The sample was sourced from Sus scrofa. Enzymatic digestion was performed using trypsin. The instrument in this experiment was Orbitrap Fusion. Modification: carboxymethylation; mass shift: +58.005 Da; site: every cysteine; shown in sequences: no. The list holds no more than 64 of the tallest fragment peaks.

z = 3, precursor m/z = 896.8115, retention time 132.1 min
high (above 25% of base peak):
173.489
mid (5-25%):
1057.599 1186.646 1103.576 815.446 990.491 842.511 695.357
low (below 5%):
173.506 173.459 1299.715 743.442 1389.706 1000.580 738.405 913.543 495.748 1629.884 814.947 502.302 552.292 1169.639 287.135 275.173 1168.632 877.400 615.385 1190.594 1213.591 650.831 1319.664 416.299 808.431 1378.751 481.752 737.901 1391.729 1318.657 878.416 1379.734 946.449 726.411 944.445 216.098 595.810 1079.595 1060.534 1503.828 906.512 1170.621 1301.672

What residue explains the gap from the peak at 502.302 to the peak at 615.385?
gap=113.083; residue=leucine or isoleucine (L/I); residue mass=113.084

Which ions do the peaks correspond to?
y3 (275.17); y5 (502.30); y6 (615.39); y7 (743.44); y8 (842.51); y9 (913.54); y10 (1000.58); y11 (1057.60); y12 (1186.65); y13 (1299.72); y18 2+ (906.51); b7 (877.40); b8 (990.49); b8 2+ (495.75); b9 (1103.58); b9 2+ (552.29); b10 (1190.59); b10 2+ (595.81); b11 (1318.66); b12 (1389.71); b12 2+ (695.36); y7-NH3 (726.41); y12-H2O (1168.63); b11-H2O 2+ (650.83); int(GSA) (216.10); int(SQA) (287.14); y12-H2O isotope (1169.64); b11 isotope (1319.66)

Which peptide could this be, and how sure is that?
#1 SDRLEFELLSQAIEGSAVQLNLGAK | 99%

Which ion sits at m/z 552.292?
m/z 552.292 is b9 2+: the first 9 residues (SDRLEFELL), charge 2+.

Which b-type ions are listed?
b7, b8, b9, b10, b11 and b12.

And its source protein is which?
BPI fold containing family B member 1 (BPIFB1, A0A4X1T1S8), residues 222 to 246.

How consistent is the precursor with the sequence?
Error -0.1 ppm vs. calculated m/z 896.8116.